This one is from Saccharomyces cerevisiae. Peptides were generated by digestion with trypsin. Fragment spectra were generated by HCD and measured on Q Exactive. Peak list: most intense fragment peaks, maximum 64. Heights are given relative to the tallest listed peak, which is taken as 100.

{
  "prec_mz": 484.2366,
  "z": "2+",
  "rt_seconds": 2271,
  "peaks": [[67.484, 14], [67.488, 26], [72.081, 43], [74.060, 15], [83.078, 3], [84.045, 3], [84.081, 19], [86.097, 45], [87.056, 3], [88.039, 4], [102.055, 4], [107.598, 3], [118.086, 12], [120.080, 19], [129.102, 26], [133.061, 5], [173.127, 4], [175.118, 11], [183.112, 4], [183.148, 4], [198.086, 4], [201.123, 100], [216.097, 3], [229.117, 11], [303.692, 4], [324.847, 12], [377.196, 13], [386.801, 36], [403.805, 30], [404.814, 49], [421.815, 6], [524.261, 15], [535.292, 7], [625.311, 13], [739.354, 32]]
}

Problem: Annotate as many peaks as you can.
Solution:
175.118,y1
377.196,y3
524.261,y4
625.311,y5
739.354,y6
229.117,b2
88.039,a1
201.123,a2
198.086,int NT-H2O
216.097,int NT
74.060,immonium T
86.097,immonium L/I
87.056,immonium N
120.080,immonium F

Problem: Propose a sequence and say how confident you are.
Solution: {"DINTFAMR": 0.99}